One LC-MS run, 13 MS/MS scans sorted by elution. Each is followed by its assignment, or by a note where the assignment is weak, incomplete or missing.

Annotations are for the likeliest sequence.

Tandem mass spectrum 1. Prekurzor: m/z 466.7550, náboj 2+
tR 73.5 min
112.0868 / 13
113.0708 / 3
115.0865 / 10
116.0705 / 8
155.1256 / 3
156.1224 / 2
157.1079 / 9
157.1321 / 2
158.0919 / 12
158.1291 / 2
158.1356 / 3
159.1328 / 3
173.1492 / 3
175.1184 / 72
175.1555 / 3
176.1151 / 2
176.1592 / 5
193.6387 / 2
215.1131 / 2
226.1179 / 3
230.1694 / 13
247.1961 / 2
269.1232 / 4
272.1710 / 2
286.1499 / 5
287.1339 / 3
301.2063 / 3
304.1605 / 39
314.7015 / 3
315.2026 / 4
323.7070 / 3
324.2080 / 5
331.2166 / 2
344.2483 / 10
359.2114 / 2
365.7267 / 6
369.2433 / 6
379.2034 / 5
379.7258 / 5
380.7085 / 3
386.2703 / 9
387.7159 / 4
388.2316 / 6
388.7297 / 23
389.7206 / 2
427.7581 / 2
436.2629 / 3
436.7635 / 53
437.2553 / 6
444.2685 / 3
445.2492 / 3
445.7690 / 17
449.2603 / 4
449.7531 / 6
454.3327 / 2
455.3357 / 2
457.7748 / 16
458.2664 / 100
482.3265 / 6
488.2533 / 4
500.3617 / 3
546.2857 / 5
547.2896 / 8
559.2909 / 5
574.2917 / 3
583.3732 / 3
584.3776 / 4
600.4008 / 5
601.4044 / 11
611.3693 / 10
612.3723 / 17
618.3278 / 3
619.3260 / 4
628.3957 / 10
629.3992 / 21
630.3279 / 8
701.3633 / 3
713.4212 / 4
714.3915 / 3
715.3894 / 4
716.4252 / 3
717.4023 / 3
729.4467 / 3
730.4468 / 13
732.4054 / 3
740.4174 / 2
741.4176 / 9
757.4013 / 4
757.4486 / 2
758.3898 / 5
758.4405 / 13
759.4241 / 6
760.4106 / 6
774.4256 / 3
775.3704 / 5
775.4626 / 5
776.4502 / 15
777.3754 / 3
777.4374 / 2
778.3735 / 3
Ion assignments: 175.12 [y1]; 445.25 [y5]; 574.29 [y6]; 359.21 [b1]; 488.25 [b2]; 559.29 [b3]; 630.33 [b4]; 701.36 [b5]; 758.39 [b6]; 157.11 [y1-18]; 158.09 [y1-17]; 215.11 [y2-17]; 286.15 [y3-17]; 331.22 [a1]; 112.09 [immonium R-17]; 230.17 [whole tag]
Proposed peptide: (tmt)-EEAAAGR (80%)

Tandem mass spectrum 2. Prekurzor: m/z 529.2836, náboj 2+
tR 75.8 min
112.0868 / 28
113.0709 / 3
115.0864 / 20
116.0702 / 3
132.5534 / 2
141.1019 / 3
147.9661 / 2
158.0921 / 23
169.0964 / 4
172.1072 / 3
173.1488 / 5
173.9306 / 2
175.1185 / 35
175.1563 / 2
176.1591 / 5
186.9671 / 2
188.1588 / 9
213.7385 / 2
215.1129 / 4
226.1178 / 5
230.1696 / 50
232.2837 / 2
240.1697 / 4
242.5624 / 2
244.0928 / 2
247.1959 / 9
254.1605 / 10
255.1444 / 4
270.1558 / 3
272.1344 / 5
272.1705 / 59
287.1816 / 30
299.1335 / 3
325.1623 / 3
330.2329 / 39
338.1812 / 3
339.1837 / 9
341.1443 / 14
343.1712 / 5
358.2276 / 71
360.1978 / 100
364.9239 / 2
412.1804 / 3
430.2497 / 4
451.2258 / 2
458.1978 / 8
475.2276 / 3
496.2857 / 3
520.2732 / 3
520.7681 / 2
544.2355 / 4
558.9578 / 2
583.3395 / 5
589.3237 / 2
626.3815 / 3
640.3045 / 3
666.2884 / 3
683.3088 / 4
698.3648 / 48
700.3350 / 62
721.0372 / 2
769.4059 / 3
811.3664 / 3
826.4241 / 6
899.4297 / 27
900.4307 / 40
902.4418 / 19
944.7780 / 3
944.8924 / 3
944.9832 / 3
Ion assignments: 175.12 [y1]; 360.20 [y4]; 475.23 [y5]; 700.34 [y7]; 358.23 [b1]; 583.34 [b3]; 698.36 [b4]; 769.41 [b5]; 826.42 [b6]; 158.09 [y1-17]; 215.11 [y2-17]; 272.13 [y3-17]; 343.17 [y4-17]; 458.20 [y5-17]; 683.31 [y7-17]; 330.23 [a1]; 520.27 [precursor-18^2]; 520.77 [precursor-17^2]; 226.12 [int PQ]; 244.09 [int QD]; 341.14 [int PQD]; 412.18 [int PQDA]; 112.09 [immonium R-17]; 230.17 [whole tag]
Proposed peptide: (tmt)-QPQDAGGR (90%)
Elemental formula: C40[13C]4H73N14[15N]O15 | Protein's organism: Chlamydomonas reinhardtii | Order taken from the database: P2-Q3

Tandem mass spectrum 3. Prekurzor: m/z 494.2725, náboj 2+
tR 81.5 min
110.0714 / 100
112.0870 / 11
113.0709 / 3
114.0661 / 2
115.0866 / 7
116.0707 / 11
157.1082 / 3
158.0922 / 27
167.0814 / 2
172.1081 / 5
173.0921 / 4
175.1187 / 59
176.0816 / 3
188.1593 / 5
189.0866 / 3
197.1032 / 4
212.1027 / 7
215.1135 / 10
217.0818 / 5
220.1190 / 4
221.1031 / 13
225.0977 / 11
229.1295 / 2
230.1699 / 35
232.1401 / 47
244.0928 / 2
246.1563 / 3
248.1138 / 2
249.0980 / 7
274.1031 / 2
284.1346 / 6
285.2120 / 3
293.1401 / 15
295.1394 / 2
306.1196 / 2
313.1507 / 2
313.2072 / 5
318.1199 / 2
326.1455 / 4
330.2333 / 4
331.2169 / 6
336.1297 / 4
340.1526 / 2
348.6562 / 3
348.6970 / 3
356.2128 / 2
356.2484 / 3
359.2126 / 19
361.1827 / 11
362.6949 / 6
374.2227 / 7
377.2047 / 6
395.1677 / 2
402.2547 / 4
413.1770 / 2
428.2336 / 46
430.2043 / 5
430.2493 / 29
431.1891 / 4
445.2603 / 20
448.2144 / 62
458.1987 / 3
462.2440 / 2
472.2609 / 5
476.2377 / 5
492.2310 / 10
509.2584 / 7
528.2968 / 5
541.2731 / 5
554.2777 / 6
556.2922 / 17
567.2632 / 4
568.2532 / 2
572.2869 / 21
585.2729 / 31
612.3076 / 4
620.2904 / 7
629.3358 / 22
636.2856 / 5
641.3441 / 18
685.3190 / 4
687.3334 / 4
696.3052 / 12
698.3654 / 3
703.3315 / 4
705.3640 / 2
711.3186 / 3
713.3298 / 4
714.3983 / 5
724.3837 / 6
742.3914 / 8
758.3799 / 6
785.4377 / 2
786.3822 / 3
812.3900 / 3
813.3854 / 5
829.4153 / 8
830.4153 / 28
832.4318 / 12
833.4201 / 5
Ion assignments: 175.12 [y1]; 246.16 [y2]; 629.34 [y6]; 359.21 [b1]; 430.25 [b2]; 641.34 [b4]; 742.39 [b5]; 157.11 [y1-18]; 158.09 [y1-17]; 229.13 [y2-17]; 541.27 [y5-17]; 612.31 [y6-17]; 724.38 [b5-18]; 331.22 [a1]; 402.25 [a2]; 714.40 [a5]; 295.14 [int PNT-18]; 313.15 [int PNT]; 112.09 [immonium R-17]; 230.17 [whole tag]
Proposed peptide: (tmt)-EAPNTAR (65%)
Likely interfering peptide: (tmt)-M(ox)DQM(ox)QHSEGR (3+, m/z 493.89): 232.14 [y2]; 361.18 [y3]; 448.21 [y4]; 492.23 [b2]; 585.27 [y5]; 620.29 [b3]; 713.33 [y6]

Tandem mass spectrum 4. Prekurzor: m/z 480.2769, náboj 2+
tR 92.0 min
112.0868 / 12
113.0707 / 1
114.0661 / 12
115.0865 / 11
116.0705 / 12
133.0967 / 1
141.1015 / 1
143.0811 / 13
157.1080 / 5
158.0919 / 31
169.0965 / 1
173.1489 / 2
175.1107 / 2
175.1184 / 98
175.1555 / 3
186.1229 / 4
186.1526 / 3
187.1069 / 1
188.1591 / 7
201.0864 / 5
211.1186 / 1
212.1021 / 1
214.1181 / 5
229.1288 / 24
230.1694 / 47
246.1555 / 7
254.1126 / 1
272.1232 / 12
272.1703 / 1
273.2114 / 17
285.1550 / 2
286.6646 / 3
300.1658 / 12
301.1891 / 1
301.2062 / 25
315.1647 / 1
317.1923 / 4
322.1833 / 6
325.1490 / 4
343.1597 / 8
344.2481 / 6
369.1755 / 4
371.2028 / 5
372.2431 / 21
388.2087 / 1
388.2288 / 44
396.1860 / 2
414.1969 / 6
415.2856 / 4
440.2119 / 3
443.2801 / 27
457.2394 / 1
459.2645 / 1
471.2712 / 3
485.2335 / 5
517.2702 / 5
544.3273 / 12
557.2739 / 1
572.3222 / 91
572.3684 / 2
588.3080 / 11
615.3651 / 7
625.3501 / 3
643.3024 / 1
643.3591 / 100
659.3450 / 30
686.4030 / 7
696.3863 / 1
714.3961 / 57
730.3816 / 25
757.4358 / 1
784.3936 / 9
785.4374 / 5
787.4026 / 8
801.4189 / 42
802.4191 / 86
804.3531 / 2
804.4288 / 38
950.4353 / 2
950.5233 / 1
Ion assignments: 175.12 [y1]; 246.16 [y2]; 317.19 [y3]; 388.23 [y4]; 517.27 [y5]; 588.31 [y6]; 659.35 [y7]; 301.21 [b1]; 372.24 [b2]; 443.28 [b3]; 572.32 [b4]; 643.36 [b5]; 714.40 [b6]; 785.44 [b7]; 157.11 [y1-18]; 158.09 [y1-17]; 229.13 [y2-17]; 300.17 [y3-17]; 371.20 [y4-17]; 625.35 [b5-18]; 696.39 [b6-18]; 273.21 [a1]; 344.25 [a2]; 415.29 [a3]; 544.33 [a4]; 615.37 [a5]; 686.40 [a6]; 757.44 [a7]; 471.27 [precursor-18^2]; 115.09 [int AA-28]; 143.08 [int AA]; 201.09 [int AE]; 214.12 [int AAA]; 254.11 [int AAE-18]; 272.12 [int AAE]; 343.16 [int AAEA]; 112.09 [immonium R-17]; 230.17 [whole tag]
Proposed peptide: (tmt)-AAAEAAAR (95%)
Elemental formula: C37[13C]4H71N12[15N]O13 | Order taken from the database: none

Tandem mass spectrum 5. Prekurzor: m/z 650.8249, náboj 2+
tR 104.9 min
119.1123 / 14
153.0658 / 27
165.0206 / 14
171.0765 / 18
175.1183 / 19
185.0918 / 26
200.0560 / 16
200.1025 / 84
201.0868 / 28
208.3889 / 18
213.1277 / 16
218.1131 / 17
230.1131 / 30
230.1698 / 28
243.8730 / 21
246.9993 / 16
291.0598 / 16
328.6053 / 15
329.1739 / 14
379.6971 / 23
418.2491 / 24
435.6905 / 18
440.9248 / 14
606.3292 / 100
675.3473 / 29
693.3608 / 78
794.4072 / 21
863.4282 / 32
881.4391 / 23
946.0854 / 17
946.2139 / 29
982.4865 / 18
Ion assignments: 218.11 [y2]; 418.25 [b2]; 606.33 [b4]; 693.36 [b5]; 794.41 [b6]; 881.44 [b7]; 982.49 [b8]; 200.10 [y2-18]; 201.09 [y2-17]; 675.35 [b5-18]; 863.43 [b7-18]; 230.11 [int TQ]; 230.17 [whole tag]
Proposed peptide: (tmt)-TSSTSTSTTQA (95%)
Elemental formula: C48[13C]4H90N13[15N]O24 | Protein's organism: Chlamydomonas reinhardtii | Order taken from the database: T1-S2, S3-T4, Q10-A11

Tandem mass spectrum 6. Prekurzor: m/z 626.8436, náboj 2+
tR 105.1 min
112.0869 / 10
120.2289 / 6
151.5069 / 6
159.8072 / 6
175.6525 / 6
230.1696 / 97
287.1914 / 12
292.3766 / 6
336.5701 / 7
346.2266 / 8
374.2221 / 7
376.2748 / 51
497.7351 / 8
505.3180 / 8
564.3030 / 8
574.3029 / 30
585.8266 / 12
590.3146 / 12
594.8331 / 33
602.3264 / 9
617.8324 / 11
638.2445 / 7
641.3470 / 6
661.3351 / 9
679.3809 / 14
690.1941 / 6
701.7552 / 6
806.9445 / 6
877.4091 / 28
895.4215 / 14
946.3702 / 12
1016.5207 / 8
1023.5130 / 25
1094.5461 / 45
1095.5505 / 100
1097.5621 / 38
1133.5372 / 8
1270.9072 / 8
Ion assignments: 376.27 [y1]; 505.32 [y2]; 679.38 [y4]; 287.19 [b1]; 374.22 [b2]; 574.30 [b4]; 661.34 [b5]; 877.41 [b7]; 346.23 [a2]; 617.83 [precursor-18^2]; 230.17 [whole tag]
Proposed peptide: (tmt)-GSAESSEK(tmt) (90%)
Elemental formula: C46[13C]8H91N11[15N]2O20 | Order taken from the database: A3-E4

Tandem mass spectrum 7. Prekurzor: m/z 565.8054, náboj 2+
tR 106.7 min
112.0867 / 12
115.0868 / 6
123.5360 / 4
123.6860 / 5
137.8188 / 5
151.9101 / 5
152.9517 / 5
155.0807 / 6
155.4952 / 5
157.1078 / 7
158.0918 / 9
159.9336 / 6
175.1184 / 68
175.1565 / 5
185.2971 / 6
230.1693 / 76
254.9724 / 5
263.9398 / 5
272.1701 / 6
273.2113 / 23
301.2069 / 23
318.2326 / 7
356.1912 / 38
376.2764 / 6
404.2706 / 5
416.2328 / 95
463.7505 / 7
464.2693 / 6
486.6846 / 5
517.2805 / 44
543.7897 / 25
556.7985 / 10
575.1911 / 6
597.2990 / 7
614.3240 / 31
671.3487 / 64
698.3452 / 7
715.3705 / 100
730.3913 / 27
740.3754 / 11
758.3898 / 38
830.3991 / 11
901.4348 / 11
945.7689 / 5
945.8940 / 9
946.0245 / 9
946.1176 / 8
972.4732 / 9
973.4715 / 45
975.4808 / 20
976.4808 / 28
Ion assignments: 175.12 [y1]; 715.37 [y7]; 830.40 [y8]; 301.21 [b1]; 416.23 [b2]; 517.28 [b3]; 671.35 [b5]; 758.39 [b6]; 157.11 [y1-18]; 158.09 [y1-17]; 356.19 [y3-17]; 597.30 [y6-17]; 698.35 [y7-17]; 740.38 [b6-18]; 273.21 [a1]; 730.39 [a6]; 556.80 [precursor-18^2]; 155.08 [int PG]; 112.09 [immonium R-17]; 230.17 [whole tag]
Proposed peptide: (tmt)-ADTPGSPTR (95%)
Elemental formula: C44[13C]4H80N13[15N]O17 | Protein's organism: Chlamydomonas reinhardtii | Order taken from the database: P4-G5, P7-T8

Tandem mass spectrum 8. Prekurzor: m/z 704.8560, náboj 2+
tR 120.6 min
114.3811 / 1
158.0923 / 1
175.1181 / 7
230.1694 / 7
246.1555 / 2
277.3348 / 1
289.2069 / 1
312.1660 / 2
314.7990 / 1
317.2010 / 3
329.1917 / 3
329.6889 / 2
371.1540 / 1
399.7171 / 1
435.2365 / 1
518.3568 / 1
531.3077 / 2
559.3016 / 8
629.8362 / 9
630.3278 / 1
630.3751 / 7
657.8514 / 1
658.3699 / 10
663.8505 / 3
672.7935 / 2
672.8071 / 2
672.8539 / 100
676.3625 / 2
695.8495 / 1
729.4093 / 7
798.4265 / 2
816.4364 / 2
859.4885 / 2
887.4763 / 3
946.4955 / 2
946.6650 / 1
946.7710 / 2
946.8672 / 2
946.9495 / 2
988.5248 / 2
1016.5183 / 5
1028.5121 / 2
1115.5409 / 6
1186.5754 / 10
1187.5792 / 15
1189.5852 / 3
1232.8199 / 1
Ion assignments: 175.12 [y1]; 246.16 [y2]; 317.20 [b1]; 559.30 [b4]; 658.37 [b5]; 729.41 [b6]; 816.44 [b7]; 887.48 [b8]; 1016.52 [b9]; 158.09 [y1-17]; 329.19 [y3-64]; 1028.51 [y11-64]; 798.43 [b7-18]; 289.21 [a1]; 531.31 [a4]; 630.38 [a5]; 988.52 [a9]; 672.85 [precursor-64^2]; 695.85 [precursor-18^2]; 230.17 [whole tag]
Proposed peptide: (tmt)-SGGQVASAEM(ox)AR (98%)
Elemental formula: C53[13C]4H98N17[15N]O21S | Protein's organism: Chlamydomonas reinhardtii | Order taken from the database: G2-Q4

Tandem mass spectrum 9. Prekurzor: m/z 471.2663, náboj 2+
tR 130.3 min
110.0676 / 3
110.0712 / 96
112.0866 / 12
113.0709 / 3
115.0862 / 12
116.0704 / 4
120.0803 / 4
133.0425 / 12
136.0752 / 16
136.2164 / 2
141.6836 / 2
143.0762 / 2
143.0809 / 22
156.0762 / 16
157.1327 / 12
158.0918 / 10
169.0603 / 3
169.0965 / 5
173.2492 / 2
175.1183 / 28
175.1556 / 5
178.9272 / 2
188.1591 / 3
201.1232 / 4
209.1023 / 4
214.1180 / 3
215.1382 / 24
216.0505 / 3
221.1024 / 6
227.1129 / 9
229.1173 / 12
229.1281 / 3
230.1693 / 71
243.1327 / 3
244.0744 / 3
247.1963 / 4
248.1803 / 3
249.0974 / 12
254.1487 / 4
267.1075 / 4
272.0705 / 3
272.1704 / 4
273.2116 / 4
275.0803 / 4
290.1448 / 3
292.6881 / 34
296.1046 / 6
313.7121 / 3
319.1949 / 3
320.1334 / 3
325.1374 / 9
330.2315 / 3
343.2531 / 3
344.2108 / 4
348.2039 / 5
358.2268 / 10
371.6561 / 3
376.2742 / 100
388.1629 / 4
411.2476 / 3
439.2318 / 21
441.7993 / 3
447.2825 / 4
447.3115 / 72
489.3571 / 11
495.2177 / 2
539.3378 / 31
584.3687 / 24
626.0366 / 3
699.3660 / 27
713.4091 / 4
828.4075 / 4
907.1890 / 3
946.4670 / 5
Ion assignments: no assignments
Proposed peptide: no peptide assigned

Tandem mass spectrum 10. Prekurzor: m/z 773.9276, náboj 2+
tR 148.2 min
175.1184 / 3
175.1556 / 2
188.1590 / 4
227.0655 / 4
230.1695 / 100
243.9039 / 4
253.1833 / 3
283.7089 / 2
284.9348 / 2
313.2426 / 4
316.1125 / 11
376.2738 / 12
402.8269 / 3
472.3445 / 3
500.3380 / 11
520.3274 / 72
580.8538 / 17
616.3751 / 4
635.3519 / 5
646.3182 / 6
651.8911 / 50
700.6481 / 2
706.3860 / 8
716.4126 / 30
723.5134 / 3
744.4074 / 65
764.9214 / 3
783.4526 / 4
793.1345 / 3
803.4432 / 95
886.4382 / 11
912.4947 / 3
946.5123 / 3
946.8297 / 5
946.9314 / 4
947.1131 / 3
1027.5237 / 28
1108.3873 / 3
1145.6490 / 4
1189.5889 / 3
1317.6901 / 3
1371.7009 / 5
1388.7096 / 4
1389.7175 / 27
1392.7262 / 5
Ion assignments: 376.27 [y1]; 520.33 [y3]; 635.35 [y4]; 706.39 [y5]; 803.44 [y6]; 580.85 [y7^2]; 616.38 [y8^2]; 651.89 [y9^2]; 316.11 [b3]; 744.41 [b5]; 912.49 [b7]; 1027.52 [b8]; 227.07 [b2-18]; 716.41 [a5]; 764.92 [precursor-18^2]; 500.34 [int AAK(tmt)]; 230.17 [whole tag]
Proposed peptide: (ac)-SDAAK(tmt)PADGSK(tmt) (99%)
Elemental formula: C60[13C]8H113N15[15N]2O23 | Protein's organism: Chlamydomonas reinhardtii | Order taken from the database: S1-D2, G9-S10

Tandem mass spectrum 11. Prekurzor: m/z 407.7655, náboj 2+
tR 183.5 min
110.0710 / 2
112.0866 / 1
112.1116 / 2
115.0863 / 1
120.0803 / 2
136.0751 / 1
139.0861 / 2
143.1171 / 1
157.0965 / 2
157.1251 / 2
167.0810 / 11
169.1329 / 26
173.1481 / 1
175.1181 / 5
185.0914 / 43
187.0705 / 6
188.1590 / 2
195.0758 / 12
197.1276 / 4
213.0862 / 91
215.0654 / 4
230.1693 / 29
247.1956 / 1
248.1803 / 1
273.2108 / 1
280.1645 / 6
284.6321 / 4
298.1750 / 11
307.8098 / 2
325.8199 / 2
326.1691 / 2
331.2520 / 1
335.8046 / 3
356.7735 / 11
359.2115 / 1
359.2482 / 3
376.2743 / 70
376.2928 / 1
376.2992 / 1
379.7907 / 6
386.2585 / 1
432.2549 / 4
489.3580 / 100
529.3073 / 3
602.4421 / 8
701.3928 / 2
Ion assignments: no assignments
Proposed peptide: not identified

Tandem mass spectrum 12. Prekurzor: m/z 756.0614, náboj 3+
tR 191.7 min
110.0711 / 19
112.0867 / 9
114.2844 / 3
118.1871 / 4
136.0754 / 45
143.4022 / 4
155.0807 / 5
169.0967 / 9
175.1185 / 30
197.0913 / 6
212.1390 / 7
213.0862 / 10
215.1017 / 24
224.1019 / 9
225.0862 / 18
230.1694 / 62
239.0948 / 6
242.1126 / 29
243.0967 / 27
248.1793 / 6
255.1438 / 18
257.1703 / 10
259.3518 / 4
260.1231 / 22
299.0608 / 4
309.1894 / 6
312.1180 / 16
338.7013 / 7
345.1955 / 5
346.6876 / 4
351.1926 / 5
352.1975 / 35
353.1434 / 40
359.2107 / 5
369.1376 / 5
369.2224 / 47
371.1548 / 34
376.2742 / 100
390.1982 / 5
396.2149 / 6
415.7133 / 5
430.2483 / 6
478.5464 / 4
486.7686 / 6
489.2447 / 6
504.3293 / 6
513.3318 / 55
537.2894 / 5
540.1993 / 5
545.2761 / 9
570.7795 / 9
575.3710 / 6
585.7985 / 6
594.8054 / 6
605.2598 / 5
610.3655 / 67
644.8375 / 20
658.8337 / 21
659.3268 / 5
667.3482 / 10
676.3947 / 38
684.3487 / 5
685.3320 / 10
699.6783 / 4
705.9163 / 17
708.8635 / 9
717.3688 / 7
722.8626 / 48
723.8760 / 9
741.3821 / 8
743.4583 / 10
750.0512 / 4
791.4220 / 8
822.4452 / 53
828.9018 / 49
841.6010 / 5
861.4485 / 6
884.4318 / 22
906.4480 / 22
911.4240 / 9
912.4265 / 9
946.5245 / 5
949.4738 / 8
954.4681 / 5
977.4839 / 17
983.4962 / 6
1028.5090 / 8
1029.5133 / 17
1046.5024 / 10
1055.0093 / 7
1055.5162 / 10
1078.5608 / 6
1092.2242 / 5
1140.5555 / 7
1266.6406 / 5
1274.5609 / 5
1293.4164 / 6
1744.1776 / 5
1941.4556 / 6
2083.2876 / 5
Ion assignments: 175.12 [y1]; 369.22 [y3]; 610.37 [y5]; 822.45 [y7]; 1078.56 [y9]; 1266.64 [y11]; 861.45 [y15^2]; 359.21 [b1]; 430.25 [b2]; 545.28 [b3]; 351.19 [b4^2]; 415.71 [b5^2]; 594.81 [b9^2]; 658.83 [b10^2]; 722.86 [b11^2]; 828.90 [b13^2]; 949.47 [b15^2]; 255.14 [y2-17]; 352.20 [y3-17]; 684.35 [b4-17]; 884.43 [b6-17]; 983.50 [b7-17]; 585.80 [b9-18^2]; 750.05 [precursor-18^3]; 112.09 [immonium R-17]; 230.17 [whole tag]
Proposed peptide: (tmt)-EADREAVTSQQPDLQPPR (98%)
Elemental formula: C92[13C]4H157N28[15N]O34 | Protein's organism: Chlamydomonas reinhardtii | Order taken from the database: A6-V7, T8-S9, P12-D13, L14-Q15

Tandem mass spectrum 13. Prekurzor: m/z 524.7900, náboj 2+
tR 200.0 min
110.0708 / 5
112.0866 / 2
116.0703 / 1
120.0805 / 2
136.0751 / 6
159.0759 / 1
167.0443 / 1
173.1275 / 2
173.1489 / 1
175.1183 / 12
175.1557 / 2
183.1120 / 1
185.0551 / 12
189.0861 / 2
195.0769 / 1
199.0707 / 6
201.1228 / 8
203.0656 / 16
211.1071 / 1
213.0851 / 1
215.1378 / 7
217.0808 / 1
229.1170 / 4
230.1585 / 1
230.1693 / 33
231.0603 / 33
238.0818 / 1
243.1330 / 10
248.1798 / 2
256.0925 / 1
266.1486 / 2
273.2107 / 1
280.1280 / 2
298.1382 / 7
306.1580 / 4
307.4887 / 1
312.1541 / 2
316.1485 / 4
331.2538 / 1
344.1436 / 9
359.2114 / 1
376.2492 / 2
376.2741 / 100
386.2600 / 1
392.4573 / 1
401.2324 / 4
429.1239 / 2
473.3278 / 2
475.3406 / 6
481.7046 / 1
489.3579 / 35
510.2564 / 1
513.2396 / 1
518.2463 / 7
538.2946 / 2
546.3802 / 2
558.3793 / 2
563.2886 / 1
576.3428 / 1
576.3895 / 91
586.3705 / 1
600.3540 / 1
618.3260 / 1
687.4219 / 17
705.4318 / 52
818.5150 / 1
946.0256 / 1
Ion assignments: no assignments
Proposed peptide: no peptide assigned

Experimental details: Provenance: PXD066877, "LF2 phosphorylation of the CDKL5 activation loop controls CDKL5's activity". The biological source of the sample is Chlamydomonas reinhardtii. The study asks how the kinase CDKL5 (LF5) is activated by LF2 and how its loss changes cilia in Chlamydomonas. Purified flagella from wild type and lf5 mutant cells, along with CDKL5 mutant and rescued strains, were compared by TMT-labelled proteomics and phosphoproteomics. Each run holds a TMT mix of several strains. Flagella proteins separated by SDS-PAGE, in-gel trypsin digestion, TMT 6-plex labelling, high-pH reversed-phase fractionation (8 fractions) or Fe-NTA phosphopeptide enrichment; nanoLC C18 on Q Exactive Plus or Orbitrap Fusion. Sample details: method: TMT 6-plex, Q Exactive Plus. Digestion of the proteins employed trypsin. The method of fragmentation was HCD.